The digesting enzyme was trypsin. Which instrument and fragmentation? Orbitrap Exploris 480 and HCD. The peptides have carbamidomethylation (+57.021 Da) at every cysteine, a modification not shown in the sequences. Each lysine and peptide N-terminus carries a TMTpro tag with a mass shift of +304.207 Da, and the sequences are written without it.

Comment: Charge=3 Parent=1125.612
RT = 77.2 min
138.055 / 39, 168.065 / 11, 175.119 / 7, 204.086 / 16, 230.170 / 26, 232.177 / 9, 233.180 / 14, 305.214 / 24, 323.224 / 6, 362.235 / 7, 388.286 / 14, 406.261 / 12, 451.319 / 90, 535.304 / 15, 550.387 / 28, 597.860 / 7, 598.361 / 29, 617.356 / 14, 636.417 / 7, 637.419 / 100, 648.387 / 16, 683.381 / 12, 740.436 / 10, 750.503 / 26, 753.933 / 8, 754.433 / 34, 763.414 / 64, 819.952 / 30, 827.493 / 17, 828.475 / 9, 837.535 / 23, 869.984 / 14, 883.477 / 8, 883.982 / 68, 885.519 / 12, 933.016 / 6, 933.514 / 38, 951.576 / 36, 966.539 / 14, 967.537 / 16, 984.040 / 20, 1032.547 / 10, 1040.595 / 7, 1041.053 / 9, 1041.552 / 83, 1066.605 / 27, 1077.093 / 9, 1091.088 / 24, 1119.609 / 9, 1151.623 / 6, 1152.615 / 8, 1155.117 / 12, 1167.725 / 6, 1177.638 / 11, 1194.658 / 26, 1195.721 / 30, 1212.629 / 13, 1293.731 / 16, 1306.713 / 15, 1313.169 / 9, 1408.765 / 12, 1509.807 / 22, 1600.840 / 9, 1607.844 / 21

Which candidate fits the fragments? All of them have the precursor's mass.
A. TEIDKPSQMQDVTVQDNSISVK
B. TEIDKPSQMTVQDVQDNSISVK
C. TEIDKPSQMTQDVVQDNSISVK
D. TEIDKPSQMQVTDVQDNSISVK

D, namely TEIDKPSQMQVTDVQDNSISVK.

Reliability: 99%
Fragment matches: cleaved tag = 305.214; b1 = 406.261; y1 = 451.319; b2 = 535.304; y2 = 550.387; b5^2+ = 598.361; y3 = 637.419; b3 = 648.387; y4 = 750.503; b8^2+ = 754.433; b4 = 763.414; b9^2+ = 819.952; y5 = 837.535; b10^2+ = 883.982; b11^2+ = 933.514; y6 = 951.576; b12^2+ = 984.040; b13-H2O^2+ = 1032.547; b13^2+ = 1041.552; y7 = 1066.605; b14^2+ = 1091.088; precursor-H2O^3+ = 1119.609; b15^2+ = 1155.117; a5 = 1167.725; y8-NH3 = 1177.638; y8 = 1194.658; b5 = 1195.721; b16^2+ = 1212.629; y9 = 1293.731; y18^2+ = 1306.713; b18^2+ = 1313.169; y10 = 1408.765; y11 = 1509.807